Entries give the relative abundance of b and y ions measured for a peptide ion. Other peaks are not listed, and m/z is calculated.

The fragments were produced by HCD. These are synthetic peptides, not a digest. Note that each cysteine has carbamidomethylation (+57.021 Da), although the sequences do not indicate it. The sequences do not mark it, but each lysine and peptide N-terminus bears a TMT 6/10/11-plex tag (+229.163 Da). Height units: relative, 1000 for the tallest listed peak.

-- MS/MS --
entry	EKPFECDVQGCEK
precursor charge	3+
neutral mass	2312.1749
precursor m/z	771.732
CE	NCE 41
  358.739;130 b2++
  359.213;220 b1+
  376.276;300 y1+
  407.265;20 b3++
  480.800;110 b4++
  505.318;170 y2+
  545.321;170 b5++
  625.336;70 b6++
  665.349;120 y3+
  682.850;1000 b7++
  716.471;150 b2+
  722.370;440 y4+
  732.384;60 b8++
  796.413;40 b9++
  813.523;10 b3+
  850.429;140 y5+
  949.497;100 y6+
  960.592;20 b4+
  977.992;10 y12++
  1064.524;50 y7+
  1089.635;40 b5+
  1224.555;30 y8+
  1353.598;10 y9+
  1364.692;110 b7+
  1597.719;20 y11+

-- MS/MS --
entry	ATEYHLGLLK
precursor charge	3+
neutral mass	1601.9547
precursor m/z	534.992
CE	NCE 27
  376.276;210 y1+
  386.778;30 y5++
  416.214;1000 b5++
  455.308;70 y6++
  472.756;370 b6++
  489.360;300 y2+
  501.266;370 b7++
  531.298;180 b3+
  536.839;130 y7++
  557.808;280 b8++
  602.444;110 y3+
  614.350;90 b9++
  659.465;690 y4+
  694.361;300 b4+
  772.549;210 y5+
  831.420;90 b5+

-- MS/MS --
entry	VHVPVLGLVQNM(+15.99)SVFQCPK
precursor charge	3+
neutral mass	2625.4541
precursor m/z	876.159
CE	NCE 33
  237.168;20 y2++
  283.187;80 b3++
  329.239;160 b1+
  331.713;210 b4++
  376.276;320 y1+
  381.247;180 b5++
  437.789;60 b6++
  466.298;1000 b2+
  473.328;840 y2+
  522.842;100 b8++
  565.366;860 b3+
  572.376;50 b9++
  633.359;300 y3+
  636.406;30 b10++
  662.419;40 b4+
  693.427;30 b11++
  766.945;20 b12++
  810.461;20 b13++
  874.571;80 b6+
  908.486;290 y5+
  931.593;160 b7+
  1007.555;70 y6+
  1044.677;120 b8+
  1094.587;70 y7+
  1143.745;100 b9+
  1271.804;40 b10+

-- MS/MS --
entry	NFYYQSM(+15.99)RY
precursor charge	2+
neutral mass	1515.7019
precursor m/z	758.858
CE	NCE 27
  338.182;140 y2+
  344.213;710 b1+
  491.282;500 b2+
  654.345;1000 b3+
  668.321;280 b8++
  700.308;110 y5+
  817.408;910 b4+
  863.372;140 y6+
  945.467;940 b5+
  1026.435;240 y7+
  1032.499;410 b6+
  1173.503;180 y8+
  1179.534;140 b7+

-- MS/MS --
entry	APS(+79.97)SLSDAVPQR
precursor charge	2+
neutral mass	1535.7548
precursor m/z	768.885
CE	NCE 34
  175.119;450 y1+
  301.207;1000 b1+
  303.178;20 y2+
  398.260;20 b2+
  400.230;400 y3+
  499.299;70 y4+
  570.336;840 y5+
  685.363;40 y6+
  772.395;70 y7+
  885.479;30 y8+
  967.434;30 b7+
  972.511;100 y9+
  1137.539;20 b9+

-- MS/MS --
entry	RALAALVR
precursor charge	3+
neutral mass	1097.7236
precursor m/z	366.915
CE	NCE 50
  175.119;1000 y1+
  193.639;510 b1++
  194.139;70 y3++
  229.158;160 b2++
  229.658;30 y4++
  274.187;180 y2+
  285.700;150 b3++
  321.218;120 b4++
  321.719;30 y6++
  356.737;20 b5++
  386.271;110 b1+
  387.271;120 y3+
  457.308;90 b2+
  458.309;140 y4+
  529.346;100 y5+
  570.393;150 b3+
  641.430;170 b4+
  642.430;80 y6+
  712.467;20 b5+
  713.467;30 y7+

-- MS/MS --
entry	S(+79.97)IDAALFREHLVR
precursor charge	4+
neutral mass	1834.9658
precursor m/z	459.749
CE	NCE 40
  175.119;860 y1+
  262.669;50 y4++
  274.187;210 y2+
  357.214;70 y8+++
  387.271;240 y3+
  397.169;220 b1+
  405.241;110 y6++
  478.775;870 y7++
  524.330;240 y4+
  535.317;1000 y8++
  570.835;690 y9++
  606.354;290 y10++
  625.280;510 b3+
  653.373;190 y5+
  663.867;70 y11++
  696.317;180 b4+
  767.354;70 b5+

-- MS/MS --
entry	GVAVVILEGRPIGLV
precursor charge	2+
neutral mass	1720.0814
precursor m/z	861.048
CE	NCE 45
  231.170;100 y2+
  287.192;740 b1+
  288.192;80 y3+
  386.260;620 b2+
  457.297;940 b3+
  498.329;200 y5+
  556.366;1000 b4+
  612.387;160 b10++
  654.430;50 y6+
  655.434;960 b5+
  668.422;40 y13++
  711.451;310 y7+
  768.518;390 b6+
  840.494;90 y8+
  881.602;100 b7+
  953.578;70 y9+
  1066.662;170 y10+
  1165.730;90 y11+
  1264.799;70 y12+
  1335.836;100 y13+

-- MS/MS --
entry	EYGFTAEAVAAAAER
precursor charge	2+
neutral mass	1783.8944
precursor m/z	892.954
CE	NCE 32
  175.119;640 y1+
  304.162;40 y2+
  359.213;1000 b1+
  375.199;70 y3+
  446.236;90 y4+
  517.273;100 y5+
  522.276;410 b2+
  579.298;270 b3+
  588.310;170 y6+
  687.378;110 y7+
  726.366;330 b4+
  758.416;360 y8+
  827.414;220 b5+
  887.458;160 y9+
  898.451;150 b6+
  958.495;190 y10+
  1027.493;220 b7+
  1059.543;250 y11+
  1098.531;230 b8+
  1197.599;120 b9+
  1206.611;90 y12+
  1263.633;230 y13+
  1268.636;90 b10+
  1339.673;50 b11+
  1410.710;30 b12+
  1426.696;240 y14+
  1610.790;20 b14+

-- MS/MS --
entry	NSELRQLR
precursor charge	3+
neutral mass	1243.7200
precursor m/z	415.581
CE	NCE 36
  175.119;680 y1+
  286.685;30 y4++
  288.203;130 y2+
  343.227;1000 y5++
  344.213;220 b1+
  407.748;20 y6++
  415.240;460 b5++
  416.262;430 y3+
  431.245;450 b2+
  451.264;80 y7++
  479.269;170 b6++
  535.811;110 b7++
  560.288;630 b3+
  673.372;90 b4+

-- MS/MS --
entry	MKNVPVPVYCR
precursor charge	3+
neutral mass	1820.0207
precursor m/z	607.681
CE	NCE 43
  175.119;480 y1+
  335.150;90 y2+
  347.671;10 y5++
  359.738;200 b2++
  361.211;140 b1+
  416.759;1000 b3++
  466.294;770 b4++
  498.213;120 y3+
  514.820;70 b5++
  564.354;390 b6++
  597.281;60 y4+
  694.334;470 y5+
  718.469;30 b2+
  730.916;30 y10++
  793.403;70 y6+
  832.512;130 b3+
  890.455;390 y7+
  931.580;40 b4+
  989.524;30 y8+
  1103.567;40 y9+
  1127.701;20 b6+

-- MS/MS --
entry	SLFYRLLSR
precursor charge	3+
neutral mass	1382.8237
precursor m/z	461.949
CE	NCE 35
  175.119;670 y1+
  188.121;10 y3++
  244.663;20 y4++
  262.151;310 y2+
  317.202;310 b1+
  322.714;50 y5++
  375.235;520 y3+
  404.245;80 y6++
  430.286;1000 b2+
  448.763;590 b5++
  477.780;100 y7++
  488.319;820 y4+
  505.305;190 b6++
  534.322;150 y8++
  561.847;260 b7++
  577.355;990 b3+
  605.363;370 b8++
  740.418;170 b4+
  807.484;20 y6+
  1009.603;20 b6+

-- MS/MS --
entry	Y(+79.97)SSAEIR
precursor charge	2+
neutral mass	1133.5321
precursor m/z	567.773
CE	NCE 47
  175.119;1000 y1+
  288.203;800 y2+
  417.246;40 y3+
  473.200;210 b1+
  488.283;50 y4+
  560.232;100 b2+
  575.315;40 y5+
  647.264;250 b3+
  662.347;80 y6+
  718.301;240 b4+
  847.344;190 b5+

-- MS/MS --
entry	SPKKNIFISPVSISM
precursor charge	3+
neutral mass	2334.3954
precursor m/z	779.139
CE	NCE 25
  150.058;196 y1+
  237.090;1000 y2+
  317.202;22 b1+
  350.174;87 y3+
  437.206;87 y4+
  621.911;22 b5++
  678.453;109 b6++
  751.987;130 b7++
  808.529;413 b8++
  852.045;609 b9++
  950.105;500 b11++
  993.621;805 b12++
  1050.163;413 b13++
  1093.679;109 b14++